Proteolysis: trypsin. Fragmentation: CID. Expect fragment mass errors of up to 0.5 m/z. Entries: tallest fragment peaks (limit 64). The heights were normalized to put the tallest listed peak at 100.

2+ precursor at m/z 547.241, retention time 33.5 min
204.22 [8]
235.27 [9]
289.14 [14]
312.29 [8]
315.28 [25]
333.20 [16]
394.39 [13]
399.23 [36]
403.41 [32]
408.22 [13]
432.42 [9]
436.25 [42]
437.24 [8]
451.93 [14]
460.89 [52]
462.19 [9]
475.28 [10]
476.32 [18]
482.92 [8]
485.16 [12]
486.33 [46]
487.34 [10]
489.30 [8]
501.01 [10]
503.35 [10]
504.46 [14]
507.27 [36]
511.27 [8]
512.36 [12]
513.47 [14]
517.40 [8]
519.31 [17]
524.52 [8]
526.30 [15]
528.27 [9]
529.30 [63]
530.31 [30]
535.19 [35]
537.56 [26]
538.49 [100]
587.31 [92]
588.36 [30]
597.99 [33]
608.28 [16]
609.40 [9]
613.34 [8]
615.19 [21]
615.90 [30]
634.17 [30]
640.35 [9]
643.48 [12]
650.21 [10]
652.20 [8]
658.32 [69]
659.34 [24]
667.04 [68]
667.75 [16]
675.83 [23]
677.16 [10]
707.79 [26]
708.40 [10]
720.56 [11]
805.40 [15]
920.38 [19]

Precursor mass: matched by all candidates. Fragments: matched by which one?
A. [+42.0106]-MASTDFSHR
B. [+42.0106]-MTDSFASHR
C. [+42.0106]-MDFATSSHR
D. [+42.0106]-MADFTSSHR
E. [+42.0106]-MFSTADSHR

[+42.0106]-MDFATSSHR, choice C. Number of matched b and y ions: 4 for A, 5 for B, 13 for C, 8 for D and 5 for E.

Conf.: firm, 99%
Fragment matches:
- y2 +HR, 312.29
- y3 +S, 399.23
- y4 +S, 486.33
- y5 +T, 587.31
- y6 +A, 658.32
- y7 +F, 805.40
- y7++, 403.41
- y8 +D, 920.38
- y8++, 460.89
- b2 +[+42.0106]-MD, 289.14
- b3 +F, 436.25
- b4 +A, 507.27
- b5 +T, 608.28
- y6-H2O, 640.35
- b4-H2O, 489.30
- a3, 408.22
- p-H2O++, 538.49
- b3 isotope, 437.24
- y4 isotope, 487.34
- y5 isotope, 588.36
- y6 isotope, 659.34